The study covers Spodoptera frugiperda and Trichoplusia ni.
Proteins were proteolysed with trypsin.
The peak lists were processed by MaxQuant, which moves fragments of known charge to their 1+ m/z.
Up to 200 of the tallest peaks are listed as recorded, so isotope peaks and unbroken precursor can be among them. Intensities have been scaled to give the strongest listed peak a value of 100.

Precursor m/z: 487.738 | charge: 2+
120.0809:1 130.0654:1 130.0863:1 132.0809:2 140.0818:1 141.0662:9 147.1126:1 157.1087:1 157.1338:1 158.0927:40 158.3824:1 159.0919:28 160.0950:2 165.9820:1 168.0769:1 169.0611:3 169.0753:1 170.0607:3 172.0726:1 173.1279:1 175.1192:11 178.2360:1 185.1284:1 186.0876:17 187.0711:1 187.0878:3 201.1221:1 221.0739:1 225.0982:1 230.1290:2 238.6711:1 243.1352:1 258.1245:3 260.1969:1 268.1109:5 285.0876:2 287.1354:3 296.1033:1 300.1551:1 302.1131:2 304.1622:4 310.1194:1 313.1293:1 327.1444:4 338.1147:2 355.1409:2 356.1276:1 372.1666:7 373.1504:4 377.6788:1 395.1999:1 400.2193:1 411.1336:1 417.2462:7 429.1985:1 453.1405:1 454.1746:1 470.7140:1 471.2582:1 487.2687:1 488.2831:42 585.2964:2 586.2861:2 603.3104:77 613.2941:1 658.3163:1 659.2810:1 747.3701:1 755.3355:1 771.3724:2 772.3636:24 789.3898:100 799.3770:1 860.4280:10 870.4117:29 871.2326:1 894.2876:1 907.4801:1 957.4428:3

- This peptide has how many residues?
  8 residues in total.

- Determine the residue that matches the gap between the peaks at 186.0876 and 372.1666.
  A gap of 186.0790 fits tryptophan (W), residue mass 186.0793.

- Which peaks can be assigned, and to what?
  789.3898 → y6+
603.3104 → y5+
158.0927 → a2+
159.0919 → immonium W
772.3636 → y6-NH3+
186.0876 → b2+
175.1192 → y1+
860.4280 → y7+
417.2462 → y3+
372.1666 → b3+
304.1622 → y2+
373.1504 → int. AWD
169.0611 → b2-NH3+
258.1245 → int. AW
287.1354 → y2-NH3+
230.1290 → int. AW-CO
586.2861 → y5-NH3+
585.2964 → y5-H2O+
160.0950 → immonium W 13C
355.1409 → b3-NH3+
771.3724 → y6-H2O+
302.1131 → int. WD
400.2193 → y3-NH3+
395.1999 → y6++
300.1551 → int. DAL
471.2582 → y4-NH3+
243.1352 → int. LE
187.0711 → int. DA
157.1338 → int. AL-CO
185.1284 → int. AL
168.0769 → b2-H2O+
429.1985 → int. DALE
157.1087 → y1-H2O+

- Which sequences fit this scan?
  {"NAWDALER": "very strong, 99%"}